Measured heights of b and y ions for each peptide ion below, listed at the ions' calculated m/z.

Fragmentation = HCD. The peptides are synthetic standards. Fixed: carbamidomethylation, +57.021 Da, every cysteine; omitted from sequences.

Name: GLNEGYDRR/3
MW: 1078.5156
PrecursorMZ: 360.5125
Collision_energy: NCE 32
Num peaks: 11
166.114 999 y2²⁺
171.113 180 b2
175.119 629 y1
223.627 80 y3²⁺
305.159 100 y4²⁺
331.220 260 y2
333.670 649 y5²⁺
398.191 280 y6²⁺
453.209 20 b8²⁺
455.212 939 y7²⁺
666.332 40 y5

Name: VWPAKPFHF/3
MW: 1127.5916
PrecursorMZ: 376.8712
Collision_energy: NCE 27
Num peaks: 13
166.086 80 y1
274.137 30 y4²⁺
286.155 170 b2
303.145 190 y2
338.184 50 y5²⁺
373.703 20 y6²⁺
422.229 999 y7²⁺
450.214 50 y3
515.269 60 y8²⁺
547.266 380 y4
675.361 190 y5
746.398 230 y6
843.451 60 y7

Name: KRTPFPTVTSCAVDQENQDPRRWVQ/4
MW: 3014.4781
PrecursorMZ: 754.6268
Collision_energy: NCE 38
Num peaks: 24
147.076 350 y1
285.203 50 b2
315.690 60 b5²⁺
364.216 130 b6²⁺
386.251 40 b3
414.740 140 b7²⁺
421.243 919 y6²⁺
464.274 80 b8²⁺
542.786 40 y8²⁺
588.325 110 y4
599.807 120 y9²⁺
630.372 370 b5
728.358 559 y11²⁺
785.871 350 y12²⁺
828.473 60 b7
835.406 190 y13²⁺
841.479 999 y6
870.924 240 y14²⁺
927.541 50 b8
950.940 130 y15²⁺
956.506 40 y7
994.456 230 y16²⁺
1044.979 160 y17²⁺
1094.514 60 y18²⁺